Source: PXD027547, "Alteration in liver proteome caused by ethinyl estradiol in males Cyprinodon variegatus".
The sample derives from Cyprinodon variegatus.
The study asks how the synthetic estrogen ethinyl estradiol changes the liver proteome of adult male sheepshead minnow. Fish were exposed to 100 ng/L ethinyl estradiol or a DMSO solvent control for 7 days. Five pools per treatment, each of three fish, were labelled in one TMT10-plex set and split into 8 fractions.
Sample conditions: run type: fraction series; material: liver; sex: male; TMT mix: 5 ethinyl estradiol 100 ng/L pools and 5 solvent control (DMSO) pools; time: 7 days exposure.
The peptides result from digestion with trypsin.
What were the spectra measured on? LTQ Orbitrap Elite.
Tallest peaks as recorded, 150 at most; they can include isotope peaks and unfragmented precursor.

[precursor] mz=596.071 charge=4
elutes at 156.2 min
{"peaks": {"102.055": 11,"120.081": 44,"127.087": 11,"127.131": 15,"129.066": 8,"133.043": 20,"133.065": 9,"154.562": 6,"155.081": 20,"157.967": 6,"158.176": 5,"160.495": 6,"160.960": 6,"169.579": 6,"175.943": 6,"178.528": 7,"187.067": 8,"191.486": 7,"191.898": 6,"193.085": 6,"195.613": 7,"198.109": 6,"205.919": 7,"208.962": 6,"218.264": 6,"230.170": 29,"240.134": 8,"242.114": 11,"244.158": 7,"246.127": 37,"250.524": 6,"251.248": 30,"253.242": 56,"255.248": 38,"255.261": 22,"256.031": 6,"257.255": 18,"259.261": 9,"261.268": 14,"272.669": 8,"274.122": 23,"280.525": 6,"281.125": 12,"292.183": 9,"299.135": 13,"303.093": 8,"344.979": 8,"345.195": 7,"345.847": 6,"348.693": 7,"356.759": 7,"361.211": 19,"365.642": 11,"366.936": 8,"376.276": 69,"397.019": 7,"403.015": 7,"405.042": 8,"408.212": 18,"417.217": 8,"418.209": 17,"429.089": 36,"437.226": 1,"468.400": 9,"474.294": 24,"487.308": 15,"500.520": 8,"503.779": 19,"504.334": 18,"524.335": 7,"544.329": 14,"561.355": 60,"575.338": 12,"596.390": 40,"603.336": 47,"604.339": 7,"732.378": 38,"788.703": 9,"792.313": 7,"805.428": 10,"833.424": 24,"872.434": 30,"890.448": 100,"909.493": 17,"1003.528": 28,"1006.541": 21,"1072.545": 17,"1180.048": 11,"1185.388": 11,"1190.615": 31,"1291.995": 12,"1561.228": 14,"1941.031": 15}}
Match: [TMT6plex]-MLEETGIC[Carbamidomethyl]LVPGSGFGQK[TMT6plex], very high, 99%
Modified residues: a TMT 6/10/11-plex tag on the N-terminus, carbamidomethylation on C8 and a TMT 6/10/11-plex tag on K18 | Theoretical neutral mass: 2380.2536 Da | Protein: alanine transaminase (A0A3Q2EGZ6) | Observed mass: 2380.255 Da
Matched peaks: 376.276 = y1 | 504.334 = y2 | 561.355 = y3 | 909.493 = y7 | 1006.541 = y8 | 503.779 = y8²⁺ | 361.211 = b1 | 474.294 = b2 | 603.336 = b3 | 732.378 = b4 | 833.424 = b5 | 890.448 = b6 | 1003.528 = b7 | 487.308 = y2-NH3 | 244.158 = y2-NH3²⁺ | 544.329 = y3-NH3 | 272.669 = y3-NH3²⁺ | 872.434 = b6-H2O | 575.338 = a3 | 805.428 = a5 | 127.087 = internal PG-CO | 155.081 = internal PG | 242.114 = internal PGS | 246.127 = internal IC[Carbamidomethyl]-CO | 274.122 = internal IC[Carbamidomethyl] | 299.135 = internal PGSG | 102.055 = immonium E | 120.081 = immonium F | 133.043 = immonium C(cam) | 230.170 = cleaved tag | 127.131 = tag reporter | 604.339 = b3 iso1